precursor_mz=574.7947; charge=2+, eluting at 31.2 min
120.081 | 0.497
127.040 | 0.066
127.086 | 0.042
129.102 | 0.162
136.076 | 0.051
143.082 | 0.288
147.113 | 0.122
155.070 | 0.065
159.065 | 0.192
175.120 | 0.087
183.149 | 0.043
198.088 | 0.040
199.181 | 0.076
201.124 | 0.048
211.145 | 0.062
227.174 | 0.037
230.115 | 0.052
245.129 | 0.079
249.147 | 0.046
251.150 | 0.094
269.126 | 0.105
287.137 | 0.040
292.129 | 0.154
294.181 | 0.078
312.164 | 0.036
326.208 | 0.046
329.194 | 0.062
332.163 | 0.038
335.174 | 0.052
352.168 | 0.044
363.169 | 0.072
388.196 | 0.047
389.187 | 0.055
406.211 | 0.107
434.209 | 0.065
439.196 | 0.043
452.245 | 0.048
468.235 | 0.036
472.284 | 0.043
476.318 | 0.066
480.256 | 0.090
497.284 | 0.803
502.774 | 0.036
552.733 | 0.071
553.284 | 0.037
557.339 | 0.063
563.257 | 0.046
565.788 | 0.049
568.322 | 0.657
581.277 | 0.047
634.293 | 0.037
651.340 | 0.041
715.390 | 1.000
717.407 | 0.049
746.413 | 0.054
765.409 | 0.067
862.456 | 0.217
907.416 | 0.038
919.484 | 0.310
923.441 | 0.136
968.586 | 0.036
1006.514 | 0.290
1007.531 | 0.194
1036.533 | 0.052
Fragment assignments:
  120.081 immonium F
  143.082 b2
  175.120 y1
  230.115 b3
  269.126 b4-18
  287.137 b4
  292.129 int. SGF
  312.164 y3-17
  329.194 y3
  352.168 int. GFF
  363.169 int. ASGF
  406.211 a5
  434.209 b5
  439.196 int. SGFF
  480.256 y5-17
  497.284 y5
  563.257 b6-18
  565.788 p-18(2+)
  568.322 y6
  581.277 b6
  634.293 b7-18
  715.390 y7
  862.456 y8
  919.484 y9
  1006.514 y10
ID: AASGFFAPAGPR - 0.99
Modified residues: none
Elemental formula: C53H77N15O14
Precursor mass error: -2.3 ppm
Matched intensity: 67%
Cleavages seen: 8 of 11
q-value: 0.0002

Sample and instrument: Protease: trypsin. The peptide ions were fragmented by HCD; the mass spectrometer was LTQ Orbitrap Elite.